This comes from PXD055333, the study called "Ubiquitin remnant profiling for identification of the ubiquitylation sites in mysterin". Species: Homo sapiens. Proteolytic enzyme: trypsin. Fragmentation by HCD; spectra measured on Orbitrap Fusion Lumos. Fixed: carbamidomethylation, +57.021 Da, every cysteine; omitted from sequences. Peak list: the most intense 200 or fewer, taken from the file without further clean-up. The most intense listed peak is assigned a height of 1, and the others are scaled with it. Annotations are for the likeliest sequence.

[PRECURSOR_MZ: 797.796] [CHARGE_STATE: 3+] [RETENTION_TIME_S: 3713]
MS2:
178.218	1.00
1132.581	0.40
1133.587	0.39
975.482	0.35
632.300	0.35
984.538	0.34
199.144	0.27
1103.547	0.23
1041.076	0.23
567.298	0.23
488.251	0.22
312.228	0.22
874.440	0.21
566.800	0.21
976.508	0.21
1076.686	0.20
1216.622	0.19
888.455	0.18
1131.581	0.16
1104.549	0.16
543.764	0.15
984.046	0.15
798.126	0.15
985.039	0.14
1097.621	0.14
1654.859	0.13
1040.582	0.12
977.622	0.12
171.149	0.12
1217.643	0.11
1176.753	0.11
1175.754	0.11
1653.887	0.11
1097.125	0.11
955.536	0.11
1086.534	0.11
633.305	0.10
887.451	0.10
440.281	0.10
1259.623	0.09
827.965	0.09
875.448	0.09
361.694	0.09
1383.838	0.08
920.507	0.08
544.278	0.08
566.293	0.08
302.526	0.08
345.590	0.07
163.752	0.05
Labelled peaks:
488.251 → y4
632.300 → y6 +GS
874.440 → y7 +K(gg)
975.482 → y8 +T
1103.547 → y9 +Q
1216.622 → y10 +L
1653.887 → y15
955.536 → y18^2 +AGK
984.046 → y19^2 +G
1040.582 → y20^2 +I
1097.125 → y21^2 +I
199.144 → b2 +VV
312.228 → b3 +I
977.622 → b11
1076.686 → b12 +V
1175.754 → b13 +V
1086.534 → y9-17
543.764 → y9-17^2
171.149 → a2
633.305 → y6 iso1
875.448 → y7 iso1
1041.076 → y20^2 iso1
1097.621 → y21^2 iso1
1104.549 → y9 iso1
1176.753 → b13 iso1
Sequences that fit:
#1 VVIIGAGKPAAVVLQTK(gg)GSPESR (confidence 99%)
Modified residues: a diglycine remnant of ubiquitin on K17
Formula: C105H183N31O32
Explained intensity: 48%
Cleavages seen: 13 of 22
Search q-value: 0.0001
Organism: Homo sapiens